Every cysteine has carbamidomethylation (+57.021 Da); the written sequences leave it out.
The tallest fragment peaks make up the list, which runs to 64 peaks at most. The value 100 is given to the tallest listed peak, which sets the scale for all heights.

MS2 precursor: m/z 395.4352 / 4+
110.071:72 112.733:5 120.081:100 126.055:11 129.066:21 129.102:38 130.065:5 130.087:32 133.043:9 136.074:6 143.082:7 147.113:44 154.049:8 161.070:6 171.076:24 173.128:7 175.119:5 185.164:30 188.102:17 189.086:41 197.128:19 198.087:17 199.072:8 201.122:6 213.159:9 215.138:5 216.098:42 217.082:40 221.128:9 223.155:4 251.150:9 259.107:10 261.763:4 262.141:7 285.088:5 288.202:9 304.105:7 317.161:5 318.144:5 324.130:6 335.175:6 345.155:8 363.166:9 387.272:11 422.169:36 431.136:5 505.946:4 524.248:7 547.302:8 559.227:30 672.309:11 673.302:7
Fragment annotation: imm H = 110.071, imm F = 120.081, y1-H2O = 129.102, y1-NH3 = 130.087, imm C(cam) = 133.043, y1 = 147.113, int LS-CO = 173.128, a2 = 188.102, int SE-CO = 189.086, b2-H2O = 198.087, b2-NH3 = 199.072, int LS = 201.122, b2 = 216.098, int SE = 217.082, int LH-CO = 223.155, int LH = 251.150, y2 = 262.141, a3 = 335.175, b3-H2O = 345.155, b3 = 363.166, y3 = 422.169, y4 = 559.227, y5 = 672.309, y11-H2O^2 = 673.302
Candidates, best first:
* NTFSQLSELHCDK (confidence 0.99)
Calculated monoisotopic mass: 1577.7144 Da
Error: -1.7 ppm
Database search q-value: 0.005
Precursor neutral mass: 1577.712 Da
Order not shown by the fragments: N1-T2, S4-E8

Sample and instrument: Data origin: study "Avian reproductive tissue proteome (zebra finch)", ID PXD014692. Source organism: Taeniopygia guttata. Sample conditions: run type: fraction series; extract: RIPA buffer protein extract, SDS-PAGE in-gel tryptic digest. Protein digestion was performed with trypsin. Fragmentation: HCD; instrument: Q Exactive.